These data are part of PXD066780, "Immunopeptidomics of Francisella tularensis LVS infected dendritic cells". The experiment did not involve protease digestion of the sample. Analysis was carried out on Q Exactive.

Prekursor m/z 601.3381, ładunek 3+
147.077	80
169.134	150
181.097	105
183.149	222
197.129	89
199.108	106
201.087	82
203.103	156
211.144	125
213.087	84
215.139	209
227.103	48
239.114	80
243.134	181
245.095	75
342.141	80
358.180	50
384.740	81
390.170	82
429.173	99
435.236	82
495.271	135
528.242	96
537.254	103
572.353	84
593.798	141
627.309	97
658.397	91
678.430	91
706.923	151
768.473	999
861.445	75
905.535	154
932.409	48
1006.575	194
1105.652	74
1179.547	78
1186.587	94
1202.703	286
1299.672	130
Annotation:
internal PV-CO 169.134
internal PL-CO 183.149
internal PV 197.129
internal PL 211.144
a2 215.139
internal TH 239.114
b2 243.134
internal M[Oxidation]P 245.095
internal M[Oxidation]PL 358.180
y7++ 384.740
b3 390.170
internal PVTH 435.236
y5 572.353
y12++ 658.397
y13++ 706.923
y7 768.473
y8 905.535
y9 1006.575
y10 1105.652
y11 1202.703
Ranked matches:
  LEM[Oxidation]PLPVTHPVVRNAL: 99%
PTMs: oxidation on M3
Calculated mass: 1800.9920 Da
Bonds covered: 9 of 15
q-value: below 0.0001
Organism: Bos taurus
Observed mass: 1800.992 Da